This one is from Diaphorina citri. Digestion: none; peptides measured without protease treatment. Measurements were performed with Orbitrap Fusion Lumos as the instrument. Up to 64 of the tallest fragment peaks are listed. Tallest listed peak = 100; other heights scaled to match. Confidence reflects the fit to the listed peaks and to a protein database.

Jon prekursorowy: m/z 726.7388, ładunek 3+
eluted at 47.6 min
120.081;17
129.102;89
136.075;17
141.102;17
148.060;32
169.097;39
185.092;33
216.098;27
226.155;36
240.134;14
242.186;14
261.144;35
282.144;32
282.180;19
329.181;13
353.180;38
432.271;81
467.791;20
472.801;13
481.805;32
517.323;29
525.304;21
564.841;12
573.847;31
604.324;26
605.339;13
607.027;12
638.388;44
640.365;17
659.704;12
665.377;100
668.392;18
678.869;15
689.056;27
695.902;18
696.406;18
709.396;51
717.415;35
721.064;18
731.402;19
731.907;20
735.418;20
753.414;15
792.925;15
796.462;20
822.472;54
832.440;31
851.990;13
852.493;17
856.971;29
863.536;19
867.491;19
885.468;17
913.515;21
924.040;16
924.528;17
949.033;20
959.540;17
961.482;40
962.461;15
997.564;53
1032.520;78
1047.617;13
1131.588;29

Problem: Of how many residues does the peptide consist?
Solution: Number of residues: 20.

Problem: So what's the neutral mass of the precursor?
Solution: 2177.195 Da, calculated as (m/z − 1.00728) × 3.

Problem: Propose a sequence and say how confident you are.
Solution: [+42.0106]-AAPALKDLPKVAEDLKSQLE
Estimated confidence: secure

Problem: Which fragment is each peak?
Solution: 141.10 (int(AP-CO)) | 148.06 (y1) | 169.10 (int(AP)) | 185.09 (b2) | 216.10 (int(SQ)) | 226.16 (int(PK)) | 240.13 (int(APA)) | 242.19 (int(LK)) | 261.14 (y2) | 282.14 (b3) | 282.18 (int(PAL)) | 329.18 (int(SQL)) | 353.18 (b4) | 525.30 (int(PALKD)) | 564.84 (b11-H2O²⁺) | 573.85 (b11²⁺) | 604.32 (y5) | 638.39 (int(PALKDL)) | 665.38 (b13-NH3²⁺) | 678.87 (y12²⁺) | 689.06 (y19³⁺) | 717.42 (y6) | 721.06 (prec-NH3³⁺) | 731.40 (b14²⁺) | 731.91 (b14²⁺ iso1) | 735.42 (y13²⁺) | 792.93 (y14²⁺) | 822.47 (b8) | 832.44 (y7) | 851.99 (b16²⁺) | 852.49 (b16²⁺ iso1) | 856.97 (y15²⁺) | 913.52 (y16²⁺) | 949.03 (y17²⁺) | 959.54 (b18²⁺) | 961.48 (y8) | 997.56 (y18²⁺) | 1032.52 (y9) | 1047.62 (b10) | 1131.59 (y10)